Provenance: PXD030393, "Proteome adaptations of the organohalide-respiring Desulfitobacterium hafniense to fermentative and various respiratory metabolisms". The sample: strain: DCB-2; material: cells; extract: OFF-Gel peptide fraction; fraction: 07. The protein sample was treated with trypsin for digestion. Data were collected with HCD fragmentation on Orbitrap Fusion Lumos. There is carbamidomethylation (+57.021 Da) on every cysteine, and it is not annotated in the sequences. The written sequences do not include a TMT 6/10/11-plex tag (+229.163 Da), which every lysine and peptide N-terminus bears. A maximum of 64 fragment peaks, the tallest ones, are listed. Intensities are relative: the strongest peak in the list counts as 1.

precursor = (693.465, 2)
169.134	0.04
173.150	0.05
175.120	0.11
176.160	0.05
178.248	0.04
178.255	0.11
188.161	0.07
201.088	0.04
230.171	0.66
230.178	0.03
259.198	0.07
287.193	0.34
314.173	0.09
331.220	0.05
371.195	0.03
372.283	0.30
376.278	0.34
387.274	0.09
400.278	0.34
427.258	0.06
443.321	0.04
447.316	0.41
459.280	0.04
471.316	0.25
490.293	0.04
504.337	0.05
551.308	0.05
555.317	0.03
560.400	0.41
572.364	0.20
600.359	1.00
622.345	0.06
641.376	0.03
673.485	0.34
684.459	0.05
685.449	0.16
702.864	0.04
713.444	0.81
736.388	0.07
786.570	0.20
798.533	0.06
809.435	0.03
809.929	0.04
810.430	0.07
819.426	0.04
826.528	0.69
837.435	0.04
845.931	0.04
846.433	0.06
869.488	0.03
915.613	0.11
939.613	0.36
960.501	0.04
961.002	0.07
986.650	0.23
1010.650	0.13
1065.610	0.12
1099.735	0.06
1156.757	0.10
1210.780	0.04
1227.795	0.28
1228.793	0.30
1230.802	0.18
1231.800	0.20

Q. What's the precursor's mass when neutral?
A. 1384.915 Da, i.e. (m/z − 1.00728) × 2.

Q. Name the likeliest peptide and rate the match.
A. GIAEIIIAK
Reliability: 99%
Also possible: none in contention

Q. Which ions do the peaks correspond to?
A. b4 600.359 | b5 713.444 | b6 826.528 | tag ion 230.171 | y3 560.400 | y2 447.316 | b7 939.613 | y1 376.278 | b1 287.193 | y4 673.485 | b2 400.278 | a2 372.283 | b3 471.316 | y7 986.650 | a4 572.364 | y5 786.570 | a5 685.449 | b8 1010.650 | y6 915.613 | internal IAE 314.173 | a1 259.198 | a6 798.533 | internal IAEI 427.258 | y8 1099.735 | p-H2O(2+) 684.459 | a3 443.321 | internal AE 201.088

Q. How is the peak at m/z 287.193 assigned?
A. Assignment for m/z 287.193: b1, i.e. the first residue (G), charge 1+.